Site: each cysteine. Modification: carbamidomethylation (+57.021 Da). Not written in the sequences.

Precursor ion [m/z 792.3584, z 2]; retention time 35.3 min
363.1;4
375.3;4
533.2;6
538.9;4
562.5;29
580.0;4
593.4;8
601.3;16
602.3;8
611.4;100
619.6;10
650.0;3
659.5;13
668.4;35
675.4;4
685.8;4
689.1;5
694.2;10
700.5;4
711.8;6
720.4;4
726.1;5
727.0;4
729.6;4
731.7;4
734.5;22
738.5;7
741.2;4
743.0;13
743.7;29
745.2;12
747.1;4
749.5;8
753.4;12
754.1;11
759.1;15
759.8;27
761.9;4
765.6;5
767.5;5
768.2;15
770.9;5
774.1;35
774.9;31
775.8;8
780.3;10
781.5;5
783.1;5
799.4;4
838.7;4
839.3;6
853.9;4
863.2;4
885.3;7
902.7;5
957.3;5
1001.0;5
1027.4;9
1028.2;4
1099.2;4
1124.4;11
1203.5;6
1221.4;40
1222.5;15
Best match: FTNPPSTAS(ph)PESLR (very strong, 99%)
Elemental formula: C65H103N18O26P
Calculated monoisotopic mass: 1582.7029 Da
Mass error: -0.4 ppm
Protein match: RIKEN cDNA 4930579F01 gene (4930579F01Rik, A0A5F8MPV9)
Organism: Mus musculus
Interpreted peaks:
- b3, 363.1
- y11-H3PO4²⁺ or y10²⁺, 562.5
- y5, 601.3
- y5+i, 602.3
- y11²⁺, 611.4
- y12²⁺, 668.4
- y7-H3PO4, 741.2
- p-H3PO4²⁺, 743.7
- b7, 745.2
- y6, 768.2
- y7, 839.3
- b9-H3PO4, 885.3
- y9, 1027.4
- y9+i, 1028.2
- y10, 1124.4
- y11-H2O, 1203.5
- y11, 1221.4
- y11+i, 1222.5

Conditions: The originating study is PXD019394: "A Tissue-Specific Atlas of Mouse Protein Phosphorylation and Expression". The analysed material came from Mus musculus. Protease used: trypsin. Mass spectrometer LTQ Orbitrap, fragmentation CID. Low-resolution MS/MS; allow 0.5 m/z on fragment masses.